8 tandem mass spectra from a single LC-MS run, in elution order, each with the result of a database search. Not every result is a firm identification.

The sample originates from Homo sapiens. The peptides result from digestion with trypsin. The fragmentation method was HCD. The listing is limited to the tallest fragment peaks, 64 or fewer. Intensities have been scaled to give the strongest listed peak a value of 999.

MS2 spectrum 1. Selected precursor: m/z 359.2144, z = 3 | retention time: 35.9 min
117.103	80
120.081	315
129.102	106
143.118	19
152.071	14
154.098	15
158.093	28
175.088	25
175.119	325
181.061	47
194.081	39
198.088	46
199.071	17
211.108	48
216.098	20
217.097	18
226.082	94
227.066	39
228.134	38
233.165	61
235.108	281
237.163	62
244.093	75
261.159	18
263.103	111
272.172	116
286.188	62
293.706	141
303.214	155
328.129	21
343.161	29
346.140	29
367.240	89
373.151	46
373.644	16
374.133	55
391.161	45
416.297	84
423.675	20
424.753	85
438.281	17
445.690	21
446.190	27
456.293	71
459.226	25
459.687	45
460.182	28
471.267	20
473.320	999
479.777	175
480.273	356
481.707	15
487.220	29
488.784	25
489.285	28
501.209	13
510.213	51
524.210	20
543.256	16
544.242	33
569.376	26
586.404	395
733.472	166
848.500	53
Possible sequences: {"VQDFLGIKR": 0.70, "VQDFLGLKR": 0.30}
These differ only by I and L, which have the same mass.
Precursor neutral mass: 1074.621 Da
Annotation for the leading candidate: y(1) = 175.119, y(2) = 303.214, y(3) = 416.297, y(4) = 473.320, y(4)++ = 237.163, y(5) = 586.404, y(5)++ = 293.706, y(6) = 733.472, y(6)++ = 367.240, y(7) = 848.500, y(7)++ = 424.753, y(8)++ = 488.784, b(2) = 228.134, b(3) = 343.161, y(1)-NH3 = 158.093, y(2)-NH3 = 286.188, y(4)-NH3 = 456.293, y(5)-NH3 = 569.376, y(8)-H2O++ = 479.777, y(8)-NH3++ = 480.273, b(2)-NH3 = 211.108, QD-CO internal = 216.098, FL-CO internal = 233.165, DF-CO internal = 235.108, QD internal = 244.093, FL internal = 261.159, DF internal = 263.103, QDF internal = 391.161, immonium F = 120.081, y(8)++ iso1 = 489.285

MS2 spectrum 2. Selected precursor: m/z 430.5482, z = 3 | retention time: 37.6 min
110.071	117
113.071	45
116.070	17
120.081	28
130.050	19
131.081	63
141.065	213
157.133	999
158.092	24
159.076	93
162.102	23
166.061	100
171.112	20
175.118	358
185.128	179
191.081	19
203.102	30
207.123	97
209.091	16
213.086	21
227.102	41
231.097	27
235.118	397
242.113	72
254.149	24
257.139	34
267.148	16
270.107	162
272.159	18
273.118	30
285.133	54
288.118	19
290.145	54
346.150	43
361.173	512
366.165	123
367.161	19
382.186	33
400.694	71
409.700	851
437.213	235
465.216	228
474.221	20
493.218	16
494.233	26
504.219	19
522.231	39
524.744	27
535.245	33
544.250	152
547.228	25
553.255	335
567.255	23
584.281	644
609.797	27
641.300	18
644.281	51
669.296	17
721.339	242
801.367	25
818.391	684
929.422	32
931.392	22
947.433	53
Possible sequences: {"ALGTEPHFFDR": 0.99}
Bonds covered: 10 of 10
Precursor neutral mass: 1288.623 Da
Annotation: y(1) = 175.118, y(2) = 290.145, y(3) = 437.213, y(4) = 584.281, y(5) = 721.339, y(5)++ = 361.173, y(6) = 818.391, y(6)++ = 409.700, y(7) = 947.433, y(7)++ = 474.221, y(8)++ = 524.744, y(9)++ = 553.255, y(10)++ = 609.797, b(2) = 185.128, y(1)-NH3 = 158.092, y(2)-NH3 = 273.118, y(4)-NH3 = 567.255, y(6)-NH3 = 801.367, y(6)-H2O++ = 400.694, y(7)-H2O = 929.422, y(7)-H2O++ = 465.216, y(9)-H2O++ = 544.250, a(2) = 157.133, GT-CO internal = 131.081, GT-H2O internal = 141.065, GT internal = 159.076, LG internal = 171.112, TE-CO internal = 203.102, PH-CO internal = 207.123, EP-H2O internal = 209.091, TE-H2O internal = 213.086, EP internal = 227.102, TE internal = 231.097, PH internal = 235.118, LGT-H2O internal = 254.149, HF-CO internal = 257.139, GTE-H2O internal = 270.107, LGT internal = 272.159, HF internal = 285.133, GTE internal = 288.118, PHF internal = 382.186, HFFD internal = 547.228, PHFFD internal = 644.281, immonium H = 110.071, immonium F = 120.081

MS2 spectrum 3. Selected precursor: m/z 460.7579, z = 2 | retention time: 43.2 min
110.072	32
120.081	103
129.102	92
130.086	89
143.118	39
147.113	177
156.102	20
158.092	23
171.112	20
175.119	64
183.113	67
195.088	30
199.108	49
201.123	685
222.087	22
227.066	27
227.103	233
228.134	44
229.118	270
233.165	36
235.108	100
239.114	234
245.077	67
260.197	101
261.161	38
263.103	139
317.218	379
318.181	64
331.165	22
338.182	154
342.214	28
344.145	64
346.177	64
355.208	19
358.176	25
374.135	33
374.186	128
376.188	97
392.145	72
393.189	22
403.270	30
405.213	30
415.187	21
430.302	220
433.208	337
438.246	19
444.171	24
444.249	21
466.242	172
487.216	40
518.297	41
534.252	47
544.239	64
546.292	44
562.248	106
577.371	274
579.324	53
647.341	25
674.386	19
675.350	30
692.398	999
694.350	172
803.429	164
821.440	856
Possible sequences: {"VQ[+0.9840]DFLGIK": 0.70, "VQ[+0.9840]DFLGLK": 0.30}
These differ only by I and L, which have the same mass.
Precursor neutral mass: 919.501 Da
Annotation for the leading candidate: y(1) = 147.113, y(2) = 260.197, y(3) = 317.218, y(4) = 430.302, y(5) = 577.371, y(6) = 692.398, y(7) = 821.440, b(2) = 229.118, b(3) = 344.145, y(1)-H2O = 129.102, y(1)-NH3 = 130.086, y(6)-H2O = 674.386, y(7)-H2O = 803.429, a(2) = 201.123, LG-CO internal = 143.118, LG internal = 171.112, FL-CO internal = 233.165, DF-CO internal = 235.108, Q[+0.9840]D internal = 245.077, FL internal = 261.161, DF internal = 263.103, FLG internal = 318.181, DFL internal = 376.188, Q[+0.9840]DF internal = 392.145, DFLG internal = 433.208, immonium F = 120.081

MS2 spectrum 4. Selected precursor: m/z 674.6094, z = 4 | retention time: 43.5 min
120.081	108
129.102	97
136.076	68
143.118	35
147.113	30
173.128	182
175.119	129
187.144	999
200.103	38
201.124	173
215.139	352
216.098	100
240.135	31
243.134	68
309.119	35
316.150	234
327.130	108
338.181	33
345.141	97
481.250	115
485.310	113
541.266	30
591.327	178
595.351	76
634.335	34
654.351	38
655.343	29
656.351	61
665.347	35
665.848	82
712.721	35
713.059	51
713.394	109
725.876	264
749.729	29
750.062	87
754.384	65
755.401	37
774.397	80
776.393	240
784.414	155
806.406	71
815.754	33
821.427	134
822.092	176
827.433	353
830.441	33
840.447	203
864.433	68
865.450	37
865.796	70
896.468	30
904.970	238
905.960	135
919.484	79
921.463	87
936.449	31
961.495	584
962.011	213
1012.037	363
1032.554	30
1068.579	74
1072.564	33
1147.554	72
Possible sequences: {"TLESQITLEKTPSYFVTQEAPRR isolated at M+1": 0.90}
Bonds covered: 11 of 22
Precursor neutral mass: 2694.408 Da (M+1 peak)
Annotation: y(1) = 175.119, y(12)++ = 725.876, y(13)++ = 776.393, y(14)++ = 840.447, y(15)++ = 904.970, y(17)++ = 1012.037, y(18)++ = 1068.579, y(18)+++ = 712.721, y(19)+++ = 755.401, y(20)+++ = 784.414, y(21)+++ = 827.433, b(2) = 215.139, b(16)++ = 919.484, b(5)-H2O = 541.266, b(6)-H2O = 654.351, a(2) = 187.144, VT-CO internal = 173.128, VT internal = 201.124, SQ internal = 216.098, LE internal = 243.134, ESQ-H2O internal = 327.130, ESQ internal = 345.141, immonium F = 120.081, immonium Y = 136.076, y(18)+++ iso1 = 713.059, y(18)+++ iso2 = 713.394

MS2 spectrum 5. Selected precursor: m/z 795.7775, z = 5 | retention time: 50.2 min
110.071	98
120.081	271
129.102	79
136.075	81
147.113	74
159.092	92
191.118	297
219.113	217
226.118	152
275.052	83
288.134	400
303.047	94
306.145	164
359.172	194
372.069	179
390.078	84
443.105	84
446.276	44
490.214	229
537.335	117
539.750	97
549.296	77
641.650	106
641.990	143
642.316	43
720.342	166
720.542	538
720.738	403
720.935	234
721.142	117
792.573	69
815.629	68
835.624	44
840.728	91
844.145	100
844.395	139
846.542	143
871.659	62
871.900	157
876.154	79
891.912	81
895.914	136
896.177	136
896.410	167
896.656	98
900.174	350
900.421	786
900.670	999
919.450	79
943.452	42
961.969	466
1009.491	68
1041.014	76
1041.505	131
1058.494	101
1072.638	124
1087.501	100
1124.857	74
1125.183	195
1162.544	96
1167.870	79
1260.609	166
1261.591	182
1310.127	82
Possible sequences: {"AFSAPQNSESQAHVSGGGDDSSRPTVWYHETLEWLK isolated at M+1": 0.60, "something unlisted": 0.40}
Precursor neutral mass: 3973.851 Da (M+1 peak)
Annotation: y(1) = 147.113, y(3) = 446.276, y(22)+++ = 840.728, y(23)++ = 1310.127, y(30)+++ = 1124.857, b(2) = 219.113, b(3) = 306.145, y(1)-H2O = 129.102, b(3)-H2O = 288.134, b(4)-H2O = 359.172, a(2) = 191.118, immonium H = 110.071, immonium F = 120.081, immonium Y = 136.075, immonium W = 159.092, y(30)+++ iso1 = 1125.183

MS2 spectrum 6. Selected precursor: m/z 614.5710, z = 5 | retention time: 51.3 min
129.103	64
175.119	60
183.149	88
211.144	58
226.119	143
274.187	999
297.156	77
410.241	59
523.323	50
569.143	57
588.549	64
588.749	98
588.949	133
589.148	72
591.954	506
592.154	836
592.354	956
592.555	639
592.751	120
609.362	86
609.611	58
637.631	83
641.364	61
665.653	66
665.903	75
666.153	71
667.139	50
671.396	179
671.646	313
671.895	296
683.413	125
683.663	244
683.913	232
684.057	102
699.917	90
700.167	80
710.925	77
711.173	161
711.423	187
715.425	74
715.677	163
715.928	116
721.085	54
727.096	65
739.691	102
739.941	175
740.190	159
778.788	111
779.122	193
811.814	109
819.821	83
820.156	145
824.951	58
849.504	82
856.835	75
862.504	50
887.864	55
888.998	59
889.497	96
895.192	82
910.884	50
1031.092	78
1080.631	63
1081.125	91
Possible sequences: {"LPQALIVGVKKGGTRAVLEFIRVHPDVR": 0.90}
Bonds covered: 11 of 27
Precursor neutral mass: 3067.819 Da
Annotation: y(1) = 175.119, y(2) = 274.187, y(17)+++ = 641.364, y(18)+++ = 684.057, y(21)+++ = 778.788, y(22)+++ = 811.814, y(23)+++ = 849.504, y(25)+++ = 910.884, y(27)^5 = 591.954, b(2) = 211.144, b(4) = 410.241, b(5) = 523.323, y(19)-H2O++ = 1080.631, y(19)-NH3++ = 1081.125, a(2) = 183.149, y(27)^5 iso1 = 592.154, y(27)^5 iso2 = 592.354, y(27)^5 iso3 = 592.555, y(21)+++ iso1 = 779.122

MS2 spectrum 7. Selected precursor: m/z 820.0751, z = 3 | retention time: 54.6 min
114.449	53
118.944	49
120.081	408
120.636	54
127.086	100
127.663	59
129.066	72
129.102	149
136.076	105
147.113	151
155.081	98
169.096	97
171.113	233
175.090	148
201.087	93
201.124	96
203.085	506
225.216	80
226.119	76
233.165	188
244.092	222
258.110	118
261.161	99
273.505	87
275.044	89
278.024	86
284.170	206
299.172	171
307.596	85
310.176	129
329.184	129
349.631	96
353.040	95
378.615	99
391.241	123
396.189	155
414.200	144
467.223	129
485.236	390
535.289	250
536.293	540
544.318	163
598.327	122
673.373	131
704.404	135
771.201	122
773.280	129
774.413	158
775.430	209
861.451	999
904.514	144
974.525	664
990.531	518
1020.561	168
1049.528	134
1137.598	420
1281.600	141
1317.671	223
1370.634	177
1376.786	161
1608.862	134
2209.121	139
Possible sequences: {"LGAGDAIAEENVDDIISTEFIHK isolated at M+1": 0.60, "LGAGDAIAEEN[+0.9840]VDDIISTEFIHK": 0.25}
Either deamidation, or the instrument picked a heavier isotope.
Precursor neutral mass: 2457.203 Da (M+1 peak)
Annotation for the leading candidate: y(1) = 147.113, y(2) = 284.170, y(4) = 544.318, y(5) = 673.373, y(6) = 774.413, y(7) = 861.451, y(8) = 974.525, y(11) = 1317.671, b(2) = 171.113, b(4) = 299.172, b(5) = 414.200, b(6) = 485.236, b(7) = 598.327, b(14) = 1370.634, y(1)-H2O = 129.102, b(5)-H2O = 396.189, b(6)-H2O = 467.223, GA internal = 129.066, AE internal = 201.087, IS internal = 201.124, FI-CO internal = 233.165, EN internal = 244.092, FI internal = 261.161, immonium F = 120.081

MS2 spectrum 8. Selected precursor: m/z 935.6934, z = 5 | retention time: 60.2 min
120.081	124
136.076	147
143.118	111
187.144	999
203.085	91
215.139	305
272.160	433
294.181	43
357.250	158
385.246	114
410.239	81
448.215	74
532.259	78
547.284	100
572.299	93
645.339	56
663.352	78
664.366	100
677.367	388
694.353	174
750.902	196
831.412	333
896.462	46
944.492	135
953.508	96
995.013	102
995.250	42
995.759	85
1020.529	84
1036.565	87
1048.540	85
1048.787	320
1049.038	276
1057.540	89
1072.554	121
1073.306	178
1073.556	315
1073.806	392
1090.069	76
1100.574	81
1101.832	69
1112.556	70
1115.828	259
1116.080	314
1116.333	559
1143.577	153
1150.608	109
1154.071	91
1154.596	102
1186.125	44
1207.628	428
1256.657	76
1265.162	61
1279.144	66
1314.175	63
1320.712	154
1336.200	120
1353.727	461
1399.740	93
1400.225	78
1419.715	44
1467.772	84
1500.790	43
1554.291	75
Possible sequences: {"TLGLVDVSWNAIRIGM[+15.9949]YVLHLESWLQYFPLAQIHFVSGER": 0.90}
Bonds covered: 16 of 39
Precursor neutral mass: 4673.431 Da
Annotation: y(4) = 448.215, y(5) = 547.284, y(6) = 694.353, y(7) = 831.412, y(8) = 944.492, y(9) = 1072.554, y(10) = 1143.577, y(10)++ = 572.299, y(12) = 1353.727, y(12)++ = 677.367, y(13) = 1500.790, y(13)++ = 750.902, y(15)++ = 896.462, y(19)++ = 1154.071, y(21)++ = 1279.144, b(2) = 215.139, b(3) = 272.160, b(4) = 385.246, b(17)++ = 953.508, a(2) = 187.144, a(4) = 357.250, PLAQ internal = 410.239, immonium F = 120.081, immonium Y = 136.076